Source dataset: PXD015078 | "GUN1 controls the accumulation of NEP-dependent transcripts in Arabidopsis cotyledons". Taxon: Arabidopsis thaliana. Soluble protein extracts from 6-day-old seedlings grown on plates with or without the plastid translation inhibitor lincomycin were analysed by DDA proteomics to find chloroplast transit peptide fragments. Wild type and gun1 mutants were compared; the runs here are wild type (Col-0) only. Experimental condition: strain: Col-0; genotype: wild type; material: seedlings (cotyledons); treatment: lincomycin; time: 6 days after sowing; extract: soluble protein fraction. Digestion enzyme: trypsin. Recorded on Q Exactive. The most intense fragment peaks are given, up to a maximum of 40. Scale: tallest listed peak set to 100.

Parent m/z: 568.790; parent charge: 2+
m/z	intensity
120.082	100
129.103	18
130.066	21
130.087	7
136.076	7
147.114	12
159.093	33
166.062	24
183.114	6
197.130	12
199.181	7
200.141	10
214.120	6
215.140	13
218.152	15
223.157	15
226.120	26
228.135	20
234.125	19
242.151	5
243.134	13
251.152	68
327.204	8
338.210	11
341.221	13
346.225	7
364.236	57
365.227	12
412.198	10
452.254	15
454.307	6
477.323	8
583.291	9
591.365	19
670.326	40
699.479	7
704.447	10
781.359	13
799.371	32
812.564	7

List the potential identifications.
- [Gln->pyro-Glu]-QIIESMSFAK: 99%

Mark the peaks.
120.082  F immonium
129.103  y1-18
130.087  y1-17
147.114  y1
197.130  a2
200.141  y2-18
218.152  y2
338.210  b3
452.254  y4
583.291  y5
670.326  y6
781.359  y7-18
799.371  y7

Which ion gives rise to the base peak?
m/z 120.082 corresponds to F immonium, i.e. the immonium ion of phenylalanine.

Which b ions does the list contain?
b3.

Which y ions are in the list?
y1, y2, y4, y5, y6 and y7.

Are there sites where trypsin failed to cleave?
There are none.